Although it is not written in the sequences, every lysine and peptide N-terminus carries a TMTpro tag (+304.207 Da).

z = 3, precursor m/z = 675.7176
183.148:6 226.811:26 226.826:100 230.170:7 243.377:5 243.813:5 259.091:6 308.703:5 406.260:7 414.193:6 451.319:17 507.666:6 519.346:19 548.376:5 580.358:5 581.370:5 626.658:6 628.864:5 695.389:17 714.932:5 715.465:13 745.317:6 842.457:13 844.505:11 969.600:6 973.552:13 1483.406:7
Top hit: TLPVEEPLFDQ[Deamidated]K - 99%
Formula: C81[13C]14H151N15[15N]4O28 | Matched intensity: 35% | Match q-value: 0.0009 | Protein's organism: Bdellovibrio bacteriovorus | Precursor neutral mass: 2024.131 Da
Peak assignments:
  519.346 b2
  695.389 y3
  451.319 y1
  715.465 b4
  842.457 y4
  973.552 b6
  844.505 b5
  406.260 b1
  580.358 y2

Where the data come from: The proteins had been digested by trypsin. Instrument used: Orbitrap Fusion Lumos.